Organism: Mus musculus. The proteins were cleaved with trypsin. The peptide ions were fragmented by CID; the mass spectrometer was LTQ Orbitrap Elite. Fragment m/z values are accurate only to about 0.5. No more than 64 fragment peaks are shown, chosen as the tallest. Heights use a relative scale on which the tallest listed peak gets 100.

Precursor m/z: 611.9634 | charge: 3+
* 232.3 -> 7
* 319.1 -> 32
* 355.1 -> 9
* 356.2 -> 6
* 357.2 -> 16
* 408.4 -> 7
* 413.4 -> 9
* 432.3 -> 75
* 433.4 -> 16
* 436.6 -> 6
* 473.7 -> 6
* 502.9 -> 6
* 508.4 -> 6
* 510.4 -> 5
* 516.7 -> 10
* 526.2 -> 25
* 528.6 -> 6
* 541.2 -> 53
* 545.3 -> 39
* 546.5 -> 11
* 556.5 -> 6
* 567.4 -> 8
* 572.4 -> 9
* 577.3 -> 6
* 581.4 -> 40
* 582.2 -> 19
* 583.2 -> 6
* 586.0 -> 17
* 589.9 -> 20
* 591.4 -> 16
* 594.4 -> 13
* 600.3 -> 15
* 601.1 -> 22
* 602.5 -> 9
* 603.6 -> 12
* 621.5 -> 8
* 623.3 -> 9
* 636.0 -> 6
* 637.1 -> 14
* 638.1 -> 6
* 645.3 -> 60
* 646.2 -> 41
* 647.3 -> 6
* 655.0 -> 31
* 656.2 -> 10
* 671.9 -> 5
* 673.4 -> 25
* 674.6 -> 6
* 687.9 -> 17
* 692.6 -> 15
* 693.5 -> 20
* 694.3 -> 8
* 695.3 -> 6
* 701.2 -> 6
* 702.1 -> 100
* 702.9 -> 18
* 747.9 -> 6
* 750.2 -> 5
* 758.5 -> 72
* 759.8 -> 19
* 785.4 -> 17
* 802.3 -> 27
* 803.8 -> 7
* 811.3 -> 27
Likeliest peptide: KHFIC(cam)EGC(cam)EQLLSGR
Confidence in the match: very strong, 99%
Also possible: none in contention
Modified residues: carbamidomethylation on C5 and carbamidomethylation on C8; Elemental formula: C77H124N24O24S2; Calculated monoisotopic mass: 1832.8662 Da; Cleavages seen: 9 of 14; Source protein: LIM and cysteine-rich domains protein 1 (Lmcd1, Q8VEE1); Location: 331-345; Stretches of unproven order: K1-I4, C5-E6, G14-R15
Marked peaks:
* 232.3 -> 7 = y2
* 319.1 -> 32 = y3
* 355.1 -> 9 = unassigned
* 356.2 -> 6 = unassigned
* 357.2 -> 16 = unassigned
* 408.4 -> 7 = unassigned
* 413.4 -> 9 = unassigned
* 432.3 -> 75 = y4
* 433.4 -> 16 = y4 isotope
* 436.6 -> 6 = b7 2+
* 473.7 -> 6 = unassigned
* 502.9 -> 6 = unassigned
* 508.4 -> 6 = unassigned
* 510.4 -> 5 = y9 2+
* 516.7 -> 10 = b8 2+
* 526.2 -> 25 = unassigned
* 528.6 -> 6 = unassigned
* 541.2 -> 53 = unassigned
* 545.3 -> 39 = y5
* 546.5 -> 11 = y5 isotope
* 556.5 -> 6 = unassigned
* 567.4 -> 8 = unassigned
* 572.4 -> 9 = b9-H2O 2+
* 577.3 -> 6 = unassigned
* 581.4 -> 40 = b9 2+
* 582.2 -> 19 = unassigned
* 583.2 -> 6 = unassigned
* 586.0 -> 17 = unassigned
* 589.9 -> 20 = unassigned
* 591.4 -> 16 = unassigned
* 594.4 -> 13 = unassigned
* 600.3 -> 15 = unassigned
* 601.1 -> 22 = unassigned
* 602.5 -> 9 = unassigned
* 603.6 -> 12 = unassigned
* 621.5 -> 8 = unassigned
* 623.3 -> 9 = unassigned
* 636.0 -> 6 = unassigned
* 637.1 -> 14 = unassigned
* 638.1 -> 6 = unassigned
* 645.3 -> 60 = b10 2+
* 646.2 -> 41 = unassigned
* 647.3 -> 6 = unassigned
* 655.0 -> 31 = y11 2+
* 656.2 -> 10 = unassigned
* 671.9 -> 5 = unassigned
* 673.4 -> 25 = y6
* 674.6 -> 6 = unassigned
* 687.9 -> 17 = unassigned
* 692.6 -> 15 = unassigned
* 693.5 -> 20 = unassigned
* 694.3 -> 8 = unassigned
* 695.3 -> 6 = unassigned
* 701.2 -> 6 = unassigned
* 702.1 -> 100 = b11 2+
* 702.9 -> 18 = unassigned
* 747.9 -> 6 = unassigned
* 750.2 -> 5 = unassigned
* 758.5 -> 72 = b12 2+
* 759.8 -> 19 = unassigned
* 785.4 -> 17 = unassigned
* 802.3 -> 27 = y7 or b13 2+
* 803.8 -> 7 = unassigned
* 811.3 -> 27 = unassigned